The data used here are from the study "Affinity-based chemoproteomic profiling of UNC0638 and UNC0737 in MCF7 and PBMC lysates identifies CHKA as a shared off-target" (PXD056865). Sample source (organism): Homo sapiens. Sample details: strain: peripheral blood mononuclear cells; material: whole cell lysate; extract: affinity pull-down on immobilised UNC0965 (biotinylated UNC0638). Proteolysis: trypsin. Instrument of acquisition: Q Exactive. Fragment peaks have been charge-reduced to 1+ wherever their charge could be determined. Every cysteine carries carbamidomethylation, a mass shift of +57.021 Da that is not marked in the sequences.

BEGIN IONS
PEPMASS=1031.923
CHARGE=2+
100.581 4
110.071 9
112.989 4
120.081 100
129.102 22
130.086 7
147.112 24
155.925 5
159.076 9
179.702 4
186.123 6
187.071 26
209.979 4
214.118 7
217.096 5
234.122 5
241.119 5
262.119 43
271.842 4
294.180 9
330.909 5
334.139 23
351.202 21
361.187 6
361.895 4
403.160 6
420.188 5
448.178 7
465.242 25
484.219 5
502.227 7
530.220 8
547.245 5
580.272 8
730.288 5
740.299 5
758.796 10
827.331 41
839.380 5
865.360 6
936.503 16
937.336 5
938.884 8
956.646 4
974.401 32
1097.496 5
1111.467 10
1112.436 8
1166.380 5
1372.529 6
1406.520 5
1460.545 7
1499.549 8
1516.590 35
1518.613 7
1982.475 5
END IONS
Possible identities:
#1 GEFNVGSTCHFSCDNGFK | 0.99
Modified residues: only the fixed ones
Chemical formula: C87H123N25O30S2
Theoretical neutral mass: 2061.8309 Da
Intensity explained: 80%
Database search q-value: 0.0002
Measured neutral mass: 2061.831 Da
Order taken from the database: G1-E2, T8-C9
Ion assignments:
imm(H)	110.07
imm(F)	120.08
y1-18	129.10
y1-17	130.09
y1	147.11
a2	159.08
int NV-28	186.12
b2	187.07
int NV	214.12
int FN-28	234.12
int FN	262.12
y2	294.18
b3	334.14
y3	351.20
int FNV	361.19
a4	420.19
b4	448.18
y4	465.24
b5-17	530.22
b5	547.25
y5	580.27
y12^2	730.29
y6	740.30
y13^2	758.80
y7	827.33
y15^2	865.36
y16^2	938.88
y8	974.40
y9	1111.47
y11	1372.53
y13-17	1499.55
y13	1516.59